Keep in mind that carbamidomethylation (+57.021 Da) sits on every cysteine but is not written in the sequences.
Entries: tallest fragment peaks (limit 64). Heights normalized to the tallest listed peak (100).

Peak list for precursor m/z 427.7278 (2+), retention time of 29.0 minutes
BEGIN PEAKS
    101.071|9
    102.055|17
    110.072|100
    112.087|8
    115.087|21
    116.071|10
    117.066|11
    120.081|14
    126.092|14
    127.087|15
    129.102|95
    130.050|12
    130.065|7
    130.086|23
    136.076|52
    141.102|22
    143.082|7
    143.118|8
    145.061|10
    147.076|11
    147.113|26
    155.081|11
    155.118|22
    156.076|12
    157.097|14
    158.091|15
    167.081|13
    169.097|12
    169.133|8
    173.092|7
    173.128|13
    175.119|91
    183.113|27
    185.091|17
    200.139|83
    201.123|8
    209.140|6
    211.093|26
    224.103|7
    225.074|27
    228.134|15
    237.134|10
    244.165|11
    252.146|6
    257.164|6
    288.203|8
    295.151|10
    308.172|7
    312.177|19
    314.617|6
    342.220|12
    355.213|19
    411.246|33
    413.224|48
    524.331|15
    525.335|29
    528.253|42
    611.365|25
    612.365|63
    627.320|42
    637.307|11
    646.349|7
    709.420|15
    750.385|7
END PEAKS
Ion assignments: 175.12 y1, 312.18 y2, 413.22 y3, 528.25 y4, 627.32 y5, 228.13 b2, 158.09 y1-NH3, 295.15 y2-NH3, 200.14 a2, 110.07 imm. H, 112.09 imm. R-NH3
Proposed peptide: NLVDTHR - very strong
Theoretical neutral mass: 853.4406 Da
Explained intensity: 34%
Cleavages seen: 5 of 6
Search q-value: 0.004
Measured neutral mass: 853.441 Da
Cleavage: one end was not made by the enzyme

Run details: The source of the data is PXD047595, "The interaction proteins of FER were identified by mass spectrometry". Source organism: Arabidopsis thaliana. Immunoprecipitation-mass spectrometry was used to identify proteins interacting with the receptor-like kinase FERONIA in Arabidopsis, using FER-GFP transgenic plants. A control pull-down was compared with FER-GFP pull-downs at 0 h and 6 h. Sample details: genotype: FER-GFP transgenic; treatment: FER-GFP pull-down. Proteins were subjected to digestion with trypsin. The mass spectrometer used was Q Exactive Plus, with HCD as the fragmentation method.